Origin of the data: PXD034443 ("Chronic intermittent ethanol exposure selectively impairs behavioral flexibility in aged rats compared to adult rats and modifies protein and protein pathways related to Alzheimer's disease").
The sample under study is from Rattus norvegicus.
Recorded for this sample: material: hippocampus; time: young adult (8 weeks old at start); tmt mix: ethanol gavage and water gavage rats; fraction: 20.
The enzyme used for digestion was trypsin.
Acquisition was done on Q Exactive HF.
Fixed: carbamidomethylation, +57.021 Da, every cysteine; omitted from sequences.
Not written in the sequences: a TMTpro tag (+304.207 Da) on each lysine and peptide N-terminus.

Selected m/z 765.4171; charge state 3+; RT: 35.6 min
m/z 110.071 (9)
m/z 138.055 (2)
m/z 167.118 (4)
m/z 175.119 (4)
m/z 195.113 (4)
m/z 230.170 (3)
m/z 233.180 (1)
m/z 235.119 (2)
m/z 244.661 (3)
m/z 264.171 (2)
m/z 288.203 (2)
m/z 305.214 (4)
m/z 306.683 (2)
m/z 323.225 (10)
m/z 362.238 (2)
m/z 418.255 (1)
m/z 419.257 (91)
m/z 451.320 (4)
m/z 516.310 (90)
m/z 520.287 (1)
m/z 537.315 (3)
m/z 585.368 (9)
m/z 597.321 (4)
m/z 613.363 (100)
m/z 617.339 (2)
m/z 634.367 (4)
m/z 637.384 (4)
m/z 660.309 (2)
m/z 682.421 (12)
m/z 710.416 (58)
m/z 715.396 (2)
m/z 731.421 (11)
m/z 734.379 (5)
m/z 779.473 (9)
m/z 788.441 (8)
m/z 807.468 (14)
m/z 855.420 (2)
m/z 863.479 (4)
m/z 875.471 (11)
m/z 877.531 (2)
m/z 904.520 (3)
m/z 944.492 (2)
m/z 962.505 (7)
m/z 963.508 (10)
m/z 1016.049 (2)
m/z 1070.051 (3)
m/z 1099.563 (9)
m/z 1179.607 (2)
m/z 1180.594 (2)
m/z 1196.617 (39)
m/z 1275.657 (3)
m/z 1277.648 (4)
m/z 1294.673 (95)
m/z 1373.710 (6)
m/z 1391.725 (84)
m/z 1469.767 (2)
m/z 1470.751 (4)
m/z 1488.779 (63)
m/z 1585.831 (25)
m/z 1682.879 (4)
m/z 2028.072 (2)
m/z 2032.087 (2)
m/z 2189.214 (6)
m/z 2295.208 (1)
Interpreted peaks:
  175.119 y1
  537.315 y5
  634.367 y6
  731.421 y7
  788.441 y8
  875.471 y9
  962.505 y10
  1099.563 y11
  1196.617 y12
  362.238 b1
  419.257 b2
  516.310 b3
  613.363 b4
  710.416 b5
  807.468 b6
  904.520 b7
  520.287 y5-NH3
  617.339 y6-NH3
  944.492 y10-H2O
  1275.657 y13-H2O
  1469.767 y15-H2O
  1470.751 y15-NH3
  1488.779 b13-H2O
  1016.049 b19-H2O^2
  585.368 a4
  682.421 a5
  779.473 a6
  167.118 int. PP-CO
  195.113 int. PP
  235.119 int. PH
  110.071 Imm-H
  305.214 intact tag
Shortlist:
1. GGPPPPPPPPHSSGPPPPPAR, probability 99%
Modified residues: only the fixed ones; Molecular formula: C100[13C]7H161N27[15N]2O27; Calculated mass: 2293.2292 Da; Mass error: +0.1 ppm; Explained intensity: 66%; Bond coverage: 16 of 20; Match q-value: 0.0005; Measured neutral mass: 2293.229 Da; Order not fixed by the main ion series: P17-A20